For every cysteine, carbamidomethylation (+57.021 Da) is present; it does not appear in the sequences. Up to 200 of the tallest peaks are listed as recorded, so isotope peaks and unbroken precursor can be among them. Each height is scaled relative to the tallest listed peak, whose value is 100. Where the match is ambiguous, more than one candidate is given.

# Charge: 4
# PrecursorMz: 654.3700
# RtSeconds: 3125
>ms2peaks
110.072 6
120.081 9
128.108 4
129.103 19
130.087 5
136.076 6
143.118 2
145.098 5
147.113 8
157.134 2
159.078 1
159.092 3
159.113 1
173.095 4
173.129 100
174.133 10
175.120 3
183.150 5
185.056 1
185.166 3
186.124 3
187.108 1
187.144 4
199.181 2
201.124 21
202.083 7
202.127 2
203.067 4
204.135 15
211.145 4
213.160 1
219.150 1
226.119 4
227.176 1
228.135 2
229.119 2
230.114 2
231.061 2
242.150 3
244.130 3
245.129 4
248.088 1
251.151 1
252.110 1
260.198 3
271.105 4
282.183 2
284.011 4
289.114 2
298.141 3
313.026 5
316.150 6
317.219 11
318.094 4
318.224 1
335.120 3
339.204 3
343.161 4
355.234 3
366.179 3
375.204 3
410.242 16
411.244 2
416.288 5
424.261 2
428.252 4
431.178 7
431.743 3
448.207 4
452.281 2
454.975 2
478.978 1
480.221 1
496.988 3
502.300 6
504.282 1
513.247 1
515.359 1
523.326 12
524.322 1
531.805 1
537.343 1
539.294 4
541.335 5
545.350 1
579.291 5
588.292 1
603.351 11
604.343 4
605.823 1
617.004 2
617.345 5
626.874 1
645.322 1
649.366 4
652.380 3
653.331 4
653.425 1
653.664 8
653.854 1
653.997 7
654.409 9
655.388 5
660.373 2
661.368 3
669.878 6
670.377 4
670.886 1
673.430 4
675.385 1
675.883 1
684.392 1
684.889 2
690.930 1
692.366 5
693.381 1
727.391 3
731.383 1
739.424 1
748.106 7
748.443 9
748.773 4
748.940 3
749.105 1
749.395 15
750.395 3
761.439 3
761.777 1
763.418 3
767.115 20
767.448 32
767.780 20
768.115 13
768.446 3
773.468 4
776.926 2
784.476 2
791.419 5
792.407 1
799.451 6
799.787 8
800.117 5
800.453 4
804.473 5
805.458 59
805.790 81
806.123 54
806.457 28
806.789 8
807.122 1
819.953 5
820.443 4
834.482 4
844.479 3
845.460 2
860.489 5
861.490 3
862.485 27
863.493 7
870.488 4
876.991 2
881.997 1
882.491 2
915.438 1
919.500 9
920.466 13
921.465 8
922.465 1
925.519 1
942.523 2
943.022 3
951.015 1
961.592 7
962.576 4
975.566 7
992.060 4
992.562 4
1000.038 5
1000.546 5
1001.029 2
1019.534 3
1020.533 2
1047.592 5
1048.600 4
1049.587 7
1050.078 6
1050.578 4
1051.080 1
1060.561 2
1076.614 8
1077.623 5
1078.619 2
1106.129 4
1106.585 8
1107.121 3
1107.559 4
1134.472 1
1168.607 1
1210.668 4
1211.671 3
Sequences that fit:
  SIDGPIRLPIVDKYKDMGTVVLGK | 99%
Modified residues: none
Elemental formula: C118H200N30O34S
Precursor error: -2.1 ppm
Bonds covered: 17 of 23
Organism: Homo sapiens
Order taken from the database: S1-I2, P5-L8, P9-I10, K13-Y14
Annotation: 147.113 y1 +K, 204.135 y2 +G, 317.219 y3 +L, 159.113 y3²⁺, 416.288 y4 +V, 515.359 y5 +V, 673.430 y7 +GT, 804.473 y8 +M, 919.500 y9 +D, 1047.592 y10 +K, 669.878 y12²⁺ +KY, 727.391 y13²⁺ +D, 776.926 y14²⁺ +V, 881.997 y16²⁺ +PI, 748.106 y20³⁺, 767.115 y21³⁺ +G, 805.458 y22³⁺ +D, 201.124 b2 +SI, 316.150 b3 +D, 604.343 b16³⁺, 1000.038 b18²⁺ +MG, 129.103 y1-H2O, 130.087 y1-NH3, 186.124 y2-H2O, 187.108 y2-NH3, 661.368 y12-NH3²⁺, 298.141 b3-H2O, 834.482 b8-H2O, 173.129 a2, 159.078 int(GT), 183.150 int(PI-CO), 185.166 int(IV-CO), 211.145 int(PI), 213.160 int(IV), 229.119 int(ID), 244.130 int(DK), 136.076 Imm-Y, 174.133 a2 M+1, 202.127 b2 M+1, 318.224 y3 M+1, 670.377 y12²⁺ M+1, 748.443 y20³⁺ M+1, 748.773 y20³⁺ M+2, 749.105 y20³⁺ M+3, 767.448 y21³⁺ M+1, 767.780 y21³⁺ M+2, 768.115 y21³⁺ M+3, 805.790 y22³⁺ M+1, 806.123 y22³⁺ M+2, 806.457 y22³⁺ M+3, 882.491 y16²⁺ M+1, 1000.546 b18²⁺ M+1, 1048.600 y10 M+1

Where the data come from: This one is from Homo sapiens. The protease here was trypsin. Fragmentation was done with HCD.